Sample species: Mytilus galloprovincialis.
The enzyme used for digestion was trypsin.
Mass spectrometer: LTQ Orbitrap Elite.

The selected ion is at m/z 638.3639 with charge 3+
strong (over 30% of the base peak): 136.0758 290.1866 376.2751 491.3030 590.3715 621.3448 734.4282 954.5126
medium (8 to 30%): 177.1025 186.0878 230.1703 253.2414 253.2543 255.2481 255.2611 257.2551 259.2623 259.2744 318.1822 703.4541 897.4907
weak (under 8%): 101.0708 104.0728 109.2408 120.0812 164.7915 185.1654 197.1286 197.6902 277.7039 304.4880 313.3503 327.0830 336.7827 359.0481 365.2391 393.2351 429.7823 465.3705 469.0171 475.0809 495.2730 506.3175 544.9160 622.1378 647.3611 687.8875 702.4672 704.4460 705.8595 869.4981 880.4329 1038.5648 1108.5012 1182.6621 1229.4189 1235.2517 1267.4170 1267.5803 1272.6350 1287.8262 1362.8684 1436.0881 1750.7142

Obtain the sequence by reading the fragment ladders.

The uncharged mass of the precursor at m/z 638.3639 (3+) is 1912.070 Da.

We read the y series from the C-terminus, starting from water plus a proton (19.018):
y1 376.2751: +357.2573 = K(+229.16)
y2 491.3030: +115.0279 = D
y3 590.3715: +99.0685 = V
y4 703.4541: +113.0826 = L/I
Intact peptide (MH+) less the final y ion: 1209.62 = a stretch of undetermined residues

b ladder from the N-terminus, baseline proton = 1.007:
b1 393.2351: +392.2278 = Y with the terminal +229.16
b2 506.3175: +113.0824 = L/I
b3 621.3448: +115.0273 = D
b4 734.4282: +113.0834 = L/I
b5 897.4907: +163.0625 = Y
b6 954.5126: +57.0219 = G

Given the precursor mass, the b ion at 954.5126 and the y ion at 703.4541 break bonds that are 256.12 apart: a mass that would fit Q + Q

What the steps support is [TMT6plex]-YLDLYG[256.12 Da]LVDK[TMT6plex]; they leave the rest open. L stands for leucine or isoleucine, which have the same mass.

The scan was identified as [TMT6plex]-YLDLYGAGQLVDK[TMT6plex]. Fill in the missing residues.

256.12: AGQ, 256.117 by calculation
The whole peptide comes to 1912.071 Da, against 1912.070 measured.

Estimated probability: 99%
Peak labels: 101.07 Imm-Q, 136.08 Imm-Y, 186.09 internal GQ, 230.17 tag ion, 365.24 a1, 376.28 y1, 393.24 b1, 491.30 y2, 506.32 b2, 590.37 y3, 621.34 b3, 703.45 y4, 734.43 b4, 869.50 a5, 897.49 b5, 954.51 b6